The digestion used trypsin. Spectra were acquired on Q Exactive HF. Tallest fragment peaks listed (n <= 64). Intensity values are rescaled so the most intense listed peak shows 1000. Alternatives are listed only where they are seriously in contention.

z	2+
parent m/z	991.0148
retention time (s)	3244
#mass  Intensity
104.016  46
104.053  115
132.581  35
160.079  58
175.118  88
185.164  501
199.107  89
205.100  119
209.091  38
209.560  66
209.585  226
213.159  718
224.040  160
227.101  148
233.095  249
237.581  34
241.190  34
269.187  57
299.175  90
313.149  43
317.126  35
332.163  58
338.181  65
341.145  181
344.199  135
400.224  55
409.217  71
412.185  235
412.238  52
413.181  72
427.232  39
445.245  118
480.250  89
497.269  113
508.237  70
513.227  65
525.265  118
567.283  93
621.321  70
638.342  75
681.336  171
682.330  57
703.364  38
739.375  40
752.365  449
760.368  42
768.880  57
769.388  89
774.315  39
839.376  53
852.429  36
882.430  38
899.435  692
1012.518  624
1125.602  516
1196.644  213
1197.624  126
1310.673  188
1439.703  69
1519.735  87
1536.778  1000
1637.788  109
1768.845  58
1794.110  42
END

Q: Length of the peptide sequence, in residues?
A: Number of residues: 18.

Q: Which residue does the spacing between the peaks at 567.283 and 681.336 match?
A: The gap equals 114.053 and corresponds to asparagine (N), which has a residue mass of 114.043.

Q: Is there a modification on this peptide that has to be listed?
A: None.

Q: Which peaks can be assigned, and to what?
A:
imm. M	104.053
y1	175.118
a2	185.164
TP internal	199.107
MT-28 internal	205.100
PE-18 internal	209.091
b2	213.159
PE internal	227.101
MT internal	233.095
VMT internal	332.163
y2	338.181
PEN internal	341.145
b3	344.199
y3	409.217
b4-18	427.232
b4	445.245
y4	480.250
PENAL internal	525.265
y5	567.283
y6	681.336
y7	752.365
y14-17^2	760.368
y14^2	768.880
y14^2 M+1	769.388
b8-17	839.376
y8	899.435
y9	1012.518
y10	1125.602
y11	1196.644
y12	1310.673
y13	1439.703
y14-17	1519.735
y14	1536.778
y16	1768.845

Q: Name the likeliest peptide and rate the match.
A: LVMTPENALLFANSAAYR
Reliability: very high